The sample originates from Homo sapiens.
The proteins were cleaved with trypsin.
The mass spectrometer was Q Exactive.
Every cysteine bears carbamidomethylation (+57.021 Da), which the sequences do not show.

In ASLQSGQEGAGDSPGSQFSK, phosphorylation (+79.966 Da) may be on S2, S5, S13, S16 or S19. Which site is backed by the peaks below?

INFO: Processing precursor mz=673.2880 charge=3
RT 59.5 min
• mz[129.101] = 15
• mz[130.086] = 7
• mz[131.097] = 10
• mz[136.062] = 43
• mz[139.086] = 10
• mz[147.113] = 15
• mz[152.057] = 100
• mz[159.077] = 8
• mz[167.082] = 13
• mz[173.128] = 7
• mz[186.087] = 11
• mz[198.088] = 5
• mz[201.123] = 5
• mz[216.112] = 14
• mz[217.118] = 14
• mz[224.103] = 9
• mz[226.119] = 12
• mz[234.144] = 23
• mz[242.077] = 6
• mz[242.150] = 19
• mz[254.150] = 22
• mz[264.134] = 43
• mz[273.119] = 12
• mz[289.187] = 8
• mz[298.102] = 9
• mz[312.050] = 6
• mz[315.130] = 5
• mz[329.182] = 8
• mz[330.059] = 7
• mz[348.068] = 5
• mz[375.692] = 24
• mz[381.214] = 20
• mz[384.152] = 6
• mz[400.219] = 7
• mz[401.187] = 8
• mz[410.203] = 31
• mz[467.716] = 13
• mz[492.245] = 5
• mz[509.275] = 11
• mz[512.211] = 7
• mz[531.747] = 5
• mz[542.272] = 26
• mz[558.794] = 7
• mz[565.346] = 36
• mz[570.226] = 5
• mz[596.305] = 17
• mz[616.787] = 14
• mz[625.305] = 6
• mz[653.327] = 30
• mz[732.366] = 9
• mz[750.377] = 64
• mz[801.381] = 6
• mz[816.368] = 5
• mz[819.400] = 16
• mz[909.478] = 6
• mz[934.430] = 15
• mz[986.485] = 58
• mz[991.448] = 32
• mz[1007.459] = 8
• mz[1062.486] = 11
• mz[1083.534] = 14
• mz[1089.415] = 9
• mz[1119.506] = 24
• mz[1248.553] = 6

Site: S13. Peptide: ASLQSGQEGAGDS(ph)PGSQFSK. Looking at y7^2 at 375.692, y6 at 653.327 and y7 at 750.377, the match is with S13, not with S16. Ion(s) y7^2 at 375.692, y6 at 653.327 and y7 at 750.377: match for S13, no match for S19. The signal assigned to b8 at 801.381 and y10 at 1089.415 is compatible with S13 and not with S5.

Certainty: 99%
Peak assignments:
ion	m/z
y1-18	129.101
y1-17	130.086
y1	147.113
b2	159.077
int(SL-28)	173.128
int(GQ)	186.087
int(SL)	201.123
y2-17	217.118
y2	234.144
int(LQ)	242.150
b3-18	254.150
int(QSG)	273.119
int(GQE)	315.130
int(SLQ)	329.182
y7^2	375.692
y3	381.214
b4	400.219
y8-98^2	410.203
y9-98^2	467.716
y4-17	492.245
y4	509.275
y11-98^2	531.747
y5	596.305
y6	653.327
y7-18	732.366
y7	750.377
b8	801.381
y8-98	819.400
y9-98	934.430
y10-98	991.448
y11-98	1062.486
y10	1089.415
y12-98	1119.506
y13-98	1248.553